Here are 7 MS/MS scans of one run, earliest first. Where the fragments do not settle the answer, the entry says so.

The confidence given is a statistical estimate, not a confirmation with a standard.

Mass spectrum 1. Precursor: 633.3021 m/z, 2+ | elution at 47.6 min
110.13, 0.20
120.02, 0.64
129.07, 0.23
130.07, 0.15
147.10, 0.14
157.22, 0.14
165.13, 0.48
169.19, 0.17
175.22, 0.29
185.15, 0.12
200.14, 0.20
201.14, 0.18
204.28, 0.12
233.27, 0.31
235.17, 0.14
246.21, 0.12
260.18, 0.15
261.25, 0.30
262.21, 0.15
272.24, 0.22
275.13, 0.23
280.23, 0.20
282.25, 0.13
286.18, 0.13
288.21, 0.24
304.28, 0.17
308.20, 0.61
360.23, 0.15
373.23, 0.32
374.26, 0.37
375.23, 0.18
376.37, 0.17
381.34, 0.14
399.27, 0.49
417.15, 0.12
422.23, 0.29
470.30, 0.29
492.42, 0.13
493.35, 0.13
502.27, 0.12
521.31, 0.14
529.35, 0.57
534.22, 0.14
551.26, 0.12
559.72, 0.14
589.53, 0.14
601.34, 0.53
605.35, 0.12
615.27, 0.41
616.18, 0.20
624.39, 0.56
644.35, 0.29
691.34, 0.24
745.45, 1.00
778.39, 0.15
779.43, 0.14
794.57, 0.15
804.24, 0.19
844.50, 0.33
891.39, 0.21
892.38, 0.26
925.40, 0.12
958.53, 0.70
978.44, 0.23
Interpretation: FC[Carbamidomethyl]NVTN[Deamidated]GVTPR (confidence 99%)
Bond coverage: 8 of 10
Fragment assignments:
ion	m/z
y1-H2O	157.22
y1	175.22
y2	272.24
a2	280.23
b2	308.20
y3	373.23
b3	422.23
a4	493.35
b4	521.31
y5	529.35
b5-NH3	605.35
p-H2O^2+	624.39
y6	644.35
y7	745.45
y8	844.50
y9	958.53

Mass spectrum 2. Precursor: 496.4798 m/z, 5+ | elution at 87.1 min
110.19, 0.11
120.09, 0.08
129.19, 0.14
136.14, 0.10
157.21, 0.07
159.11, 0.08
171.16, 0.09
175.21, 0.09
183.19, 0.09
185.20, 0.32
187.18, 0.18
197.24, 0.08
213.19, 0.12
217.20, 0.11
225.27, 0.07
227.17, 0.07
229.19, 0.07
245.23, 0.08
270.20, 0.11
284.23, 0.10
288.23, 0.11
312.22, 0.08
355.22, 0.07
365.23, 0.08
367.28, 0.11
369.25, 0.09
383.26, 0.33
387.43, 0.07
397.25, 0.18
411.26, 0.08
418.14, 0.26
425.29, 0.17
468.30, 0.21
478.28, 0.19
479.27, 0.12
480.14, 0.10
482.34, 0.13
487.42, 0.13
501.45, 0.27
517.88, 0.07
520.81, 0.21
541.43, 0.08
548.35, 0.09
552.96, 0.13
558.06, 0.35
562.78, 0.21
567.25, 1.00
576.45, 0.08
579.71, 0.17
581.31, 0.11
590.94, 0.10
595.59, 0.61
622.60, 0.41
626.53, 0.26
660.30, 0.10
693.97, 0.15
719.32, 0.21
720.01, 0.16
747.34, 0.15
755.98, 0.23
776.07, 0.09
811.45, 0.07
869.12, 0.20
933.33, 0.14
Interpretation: VLGETIKDALGEHILDRVETIR with an M+1 precursor (confidence 99%)
Bond coverage: 14 of 21
Fragment assignments:
ion	m/z
Imm-H	110.19
y1-H2O	157.21
y1	175.21
a2	185.20
b2	213.19
b3	270.20
y2	288.23
y6^2+	387.43
b5-H2O	482.34
y13^3+	517.88
b10^2+	520.81
y9^2+	558.06
y16^3+	622.60
y10^2+	626.53
y17^3+	660.30
y18^3+	693.97
y12^2+	719.32
y20^3+	755.98
y13^2+	776.07
y14^2+	811.45
y15^2+	869.12
y16^2+	933.33

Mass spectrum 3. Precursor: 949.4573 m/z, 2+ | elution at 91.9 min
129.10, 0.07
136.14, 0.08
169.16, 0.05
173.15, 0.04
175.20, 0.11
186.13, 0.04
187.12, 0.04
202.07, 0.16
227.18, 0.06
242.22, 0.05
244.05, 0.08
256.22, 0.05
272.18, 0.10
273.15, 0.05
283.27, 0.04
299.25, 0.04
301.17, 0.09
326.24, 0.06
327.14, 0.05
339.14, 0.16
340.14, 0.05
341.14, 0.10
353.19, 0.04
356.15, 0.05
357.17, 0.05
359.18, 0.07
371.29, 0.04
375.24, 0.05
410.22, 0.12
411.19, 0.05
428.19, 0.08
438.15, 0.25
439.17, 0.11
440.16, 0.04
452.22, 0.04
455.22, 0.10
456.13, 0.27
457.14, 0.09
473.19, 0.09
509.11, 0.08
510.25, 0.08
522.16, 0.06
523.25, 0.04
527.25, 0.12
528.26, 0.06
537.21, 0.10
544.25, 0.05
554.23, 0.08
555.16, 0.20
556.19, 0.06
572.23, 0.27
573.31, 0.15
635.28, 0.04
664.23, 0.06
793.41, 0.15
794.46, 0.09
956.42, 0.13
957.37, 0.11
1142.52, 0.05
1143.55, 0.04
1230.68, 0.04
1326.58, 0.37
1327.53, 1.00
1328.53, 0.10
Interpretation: N[Deamidated]GVSNVPSWYGTLFAER (confidence 98%)
Bond coverage: 12 of 16; Protein: Putative HD domain protein (SPN3US_0251, G5DEZ4)
Fragment assignments:
ion	m/z
Imm-Y	136.14
b2	173.15
y1	175.20
a3	244.05
b3	272.18
b4-H2O	341.14
y3-H2O	357.17
b4	359.18
y3	375.24
b5-H2O	455.22
b5-NH3	456.13
b5-NH3 13C	457.14
b5	473.19
y4	522.16
a6	544.25
b6-H2O	554.23
b6-NH3	555.16
b6-NH3 13C	556.19
b6	572.23
y5	635.28
y7	793.41
y7 13C	794.46
y8	956.42
y9	1142.52
y9 13C	1143.55
y11	1326.58

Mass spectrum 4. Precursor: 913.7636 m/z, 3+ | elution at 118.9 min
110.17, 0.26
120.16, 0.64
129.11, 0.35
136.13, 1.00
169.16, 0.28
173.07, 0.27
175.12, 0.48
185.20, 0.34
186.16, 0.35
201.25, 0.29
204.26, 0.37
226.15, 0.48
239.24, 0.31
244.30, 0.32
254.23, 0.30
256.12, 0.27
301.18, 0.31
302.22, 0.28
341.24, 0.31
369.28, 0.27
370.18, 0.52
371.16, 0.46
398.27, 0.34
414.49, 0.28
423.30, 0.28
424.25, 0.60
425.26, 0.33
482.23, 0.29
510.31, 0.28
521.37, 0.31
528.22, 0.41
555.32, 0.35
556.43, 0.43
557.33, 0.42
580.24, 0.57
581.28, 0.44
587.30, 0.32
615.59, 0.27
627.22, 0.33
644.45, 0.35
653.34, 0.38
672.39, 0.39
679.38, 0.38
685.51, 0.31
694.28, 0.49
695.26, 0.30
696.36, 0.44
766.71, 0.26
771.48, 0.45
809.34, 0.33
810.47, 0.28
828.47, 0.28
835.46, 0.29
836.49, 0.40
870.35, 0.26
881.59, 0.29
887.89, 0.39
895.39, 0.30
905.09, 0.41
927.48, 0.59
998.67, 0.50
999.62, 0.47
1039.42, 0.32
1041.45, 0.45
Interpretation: VRPYVGVGVNYTTFFDNDFNDN[Deamidated]GK (confidence 75%); or VRPYVGVGVNYTTFFDN[Deamidated]DFNDNGK (confidence 15%)
Fragment assignments under the best match:
ion	m/z
Imm-F	120.16
Imm-Y	136.13
y2-H2O	186.16
y2	204.26
b2	256.12
y3-H2O	301.18
b10^2+	521.37
b12^2+	653.34
b6	672.39
b7	771.48
b8	828.47
b9	927.48
y9	1039.42
b10	1041.45

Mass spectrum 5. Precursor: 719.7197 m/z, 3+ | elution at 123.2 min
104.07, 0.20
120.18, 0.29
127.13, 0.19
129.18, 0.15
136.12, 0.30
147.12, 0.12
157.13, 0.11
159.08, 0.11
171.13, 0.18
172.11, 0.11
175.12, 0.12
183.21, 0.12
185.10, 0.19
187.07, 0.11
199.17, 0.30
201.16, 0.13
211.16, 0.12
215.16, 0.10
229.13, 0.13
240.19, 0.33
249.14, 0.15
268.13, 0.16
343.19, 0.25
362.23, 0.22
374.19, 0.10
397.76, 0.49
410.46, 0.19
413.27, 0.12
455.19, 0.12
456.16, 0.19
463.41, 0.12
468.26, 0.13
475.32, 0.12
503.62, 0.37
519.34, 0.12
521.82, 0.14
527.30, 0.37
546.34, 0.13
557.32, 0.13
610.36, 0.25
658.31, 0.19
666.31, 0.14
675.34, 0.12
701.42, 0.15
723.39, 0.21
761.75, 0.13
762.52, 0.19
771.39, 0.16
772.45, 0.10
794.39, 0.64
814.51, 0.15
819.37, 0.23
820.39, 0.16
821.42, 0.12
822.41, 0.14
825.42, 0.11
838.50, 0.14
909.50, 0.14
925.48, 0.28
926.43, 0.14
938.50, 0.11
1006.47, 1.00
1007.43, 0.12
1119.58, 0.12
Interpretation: [Carbamidomethyl]-PIPNMLAMLLPSFEATNLK (confidence 60%); or another sequence or form (confidence 40%)
Fragment assignments:
ion	m/z
Imm-M	104.07
Imm-F	120.18
a1	127.13
y1	147.12
a2	240.19
b2	268.13
y3	374.19
b7^2+	397.76
y4	475.32
y9^2+	503.62
y5	546.34
b5	610.36
y6-NH3	658.31
y6	675.34
b6	723.39
b7	794.39
y7	822.41
y8	909.50
b8	925.48
b8 13C	926.43
y9	1006.47
y9 13C	1007.43
y10	1119.58

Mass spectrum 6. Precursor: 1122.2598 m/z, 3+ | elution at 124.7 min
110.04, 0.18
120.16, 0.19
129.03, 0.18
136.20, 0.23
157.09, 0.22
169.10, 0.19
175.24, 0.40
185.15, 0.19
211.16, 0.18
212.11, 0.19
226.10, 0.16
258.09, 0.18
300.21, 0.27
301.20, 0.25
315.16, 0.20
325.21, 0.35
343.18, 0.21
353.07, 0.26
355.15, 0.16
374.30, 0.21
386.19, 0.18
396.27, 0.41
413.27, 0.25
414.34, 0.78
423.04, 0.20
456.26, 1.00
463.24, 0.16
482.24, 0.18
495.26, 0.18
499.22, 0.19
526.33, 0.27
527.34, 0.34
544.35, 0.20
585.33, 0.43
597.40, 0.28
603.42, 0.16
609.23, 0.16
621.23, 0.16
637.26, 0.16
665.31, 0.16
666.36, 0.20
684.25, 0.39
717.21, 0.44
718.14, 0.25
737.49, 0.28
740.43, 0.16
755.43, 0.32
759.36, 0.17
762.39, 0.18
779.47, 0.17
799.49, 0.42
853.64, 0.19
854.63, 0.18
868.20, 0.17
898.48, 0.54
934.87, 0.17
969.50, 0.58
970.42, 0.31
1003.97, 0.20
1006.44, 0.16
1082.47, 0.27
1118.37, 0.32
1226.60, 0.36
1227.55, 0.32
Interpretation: AISAALPLMPQVSFADLDGPTWLAVDVEPALR with an M+1 precursor (confidence 90%)
Bond coverage: 14 of 31
Fragment assignments:
ion	m/z
Imm-F	120.16
a2 or y1-H2O	157.09
y1	175.24
b2	185.15
a4	315.16
b4-H2O	325.21
b4	343.18
a5	386.19
b5-H2O	396.27
b5	414.34
y4	456.26
b6	527.34
y5	585.33
y6-H2O	666.36
y6	684.25
b8	737.49
y14^2+	762.39
y7	799.49
y8	898.48
y9	969.50
y9 13C	970.42
y10	1082.47

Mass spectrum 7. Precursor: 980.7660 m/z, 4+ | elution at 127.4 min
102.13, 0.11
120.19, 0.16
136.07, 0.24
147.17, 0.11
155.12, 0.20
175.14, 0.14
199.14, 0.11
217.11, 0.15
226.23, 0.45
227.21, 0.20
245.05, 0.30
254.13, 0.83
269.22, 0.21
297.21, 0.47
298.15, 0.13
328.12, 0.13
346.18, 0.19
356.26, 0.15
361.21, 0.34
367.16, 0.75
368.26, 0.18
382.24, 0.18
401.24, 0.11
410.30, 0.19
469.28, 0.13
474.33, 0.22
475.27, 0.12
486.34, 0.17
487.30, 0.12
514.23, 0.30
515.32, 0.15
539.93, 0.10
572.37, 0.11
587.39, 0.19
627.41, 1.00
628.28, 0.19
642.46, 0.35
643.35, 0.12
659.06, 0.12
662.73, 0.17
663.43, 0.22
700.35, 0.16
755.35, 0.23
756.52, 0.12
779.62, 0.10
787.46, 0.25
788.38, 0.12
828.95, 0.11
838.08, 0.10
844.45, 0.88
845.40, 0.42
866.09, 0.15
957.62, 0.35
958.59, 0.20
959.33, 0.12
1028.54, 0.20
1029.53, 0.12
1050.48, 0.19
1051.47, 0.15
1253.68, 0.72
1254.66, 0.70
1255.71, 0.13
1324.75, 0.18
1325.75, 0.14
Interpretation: [Delta:H(2)C(2)]-LNLFQLSAHPGIVQEGYDETDEIAPGAALGSLLLSVR (confidence 90%)
Bond coverage: 18 of 36; Protein: Putative major capsid protein (SPN3US_0075, G5DEG8)
Fragment assignments:
ion	m/z
Imm-Y	136.07
y1	175.14
a2	226.23
b2	254.13
y3	361.21
b3	367.16
b3 13C	368.26
y4	474.33
b4	514.23
y5	587.39
y13^2+	627.41
b5	642.46
b5 13C	643.35
y6	700.35
b6	755.35
b6 13C	756.52
y7	787.46
y7 13C	788.38
y8	844.45
y8 13C	845.40
b16^2+	866.09
y9	957.62
y9 13C	958.59
y10	1028.54
y10 13C	1029.53
b9	1050.48
b9 13C	1051.47
y13	1253.68
y13 13C	1254.66
y14	1324.75
y14 13C	1325.75

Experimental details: In terms of species, the sample is from Salmonella phage SPN3US. Recorded for this sample: material: cells; medium: M9CA medium with glucose. Cleavage enzyme: trypsin. Instrument = Orbitrap Fusion Lumos. Fragment masses are of low resolution, good to about 0.5 m/z.